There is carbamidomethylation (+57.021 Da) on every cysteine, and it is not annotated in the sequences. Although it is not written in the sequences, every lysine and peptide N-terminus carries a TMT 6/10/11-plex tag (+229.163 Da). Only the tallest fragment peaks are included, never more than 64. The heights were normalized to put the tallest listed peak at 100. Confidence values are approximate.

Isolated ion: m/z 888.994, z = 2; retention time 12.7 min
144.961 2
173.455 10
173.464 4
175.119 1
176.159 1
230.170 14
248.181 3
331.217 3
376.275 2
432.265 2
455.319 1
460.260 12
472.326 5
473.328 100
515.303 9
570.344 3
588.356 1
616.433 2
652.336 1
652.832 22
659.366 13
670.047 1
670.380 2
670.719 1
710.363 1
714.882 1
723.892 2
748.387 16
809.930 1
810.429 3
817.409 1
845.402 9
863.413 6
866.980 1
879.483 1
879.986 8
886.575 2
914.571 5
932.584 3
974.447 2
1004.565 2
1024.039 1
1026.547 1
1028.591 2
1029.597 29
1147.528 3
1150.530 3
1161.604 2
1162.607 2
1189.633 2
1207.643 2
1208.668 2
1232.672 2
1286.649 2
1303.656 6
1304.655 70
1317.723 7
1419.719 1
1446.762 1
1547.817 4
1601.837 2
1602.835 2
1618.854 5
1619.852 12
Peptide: TEPKN[Deamidated]CDPK 99%
PTMs: deamidation on N5
Chemical formula: C68[13C]12H132N15[15N]3O24S
Explained intensity: 77%
Cleavages seen: 7 of 8
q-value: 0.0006
Species: Homo sapiens
Order not shown by the fragments: P3-K4
Interpreted peaks: cleaved tag (230.170) | b1 (331.217) | y1 (376.275) | a2 (432.265) | y2-H2O (455.319) | b2 (460.260) | y2 (473.328) | b5^2+ (515.303) | y3-H2O (570.344) | y3 (588.356) | b7^2+ (652.832) | y7^2+ (659.366) | y8-H2O^2+ (714.882) | y8^2+ (723.892) | y4 (748.387) | y5-H2O (845.402) | y5 (863.413) | prec-H2O^2+ (879.986) | a4 (886.575) | b4 (914.571) | b5 (1029.597) | b6 (1189.633) | b7-H2O (1286.649) | b7 (1304.655) | y7 (1317.723) | y8 (1446.762)

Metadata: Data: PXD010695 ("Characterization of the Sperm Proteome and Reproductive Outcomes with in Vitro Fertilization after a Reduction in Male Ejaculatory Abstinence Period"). This sample is of Homo sapiens origin. Sample conditions: material: sperm from semen; clinical group: normal. Peptides were generated by digestion with trypsin. The mass spectrometer used was Orbitrap Fusion, with HCD as the fragmentation method.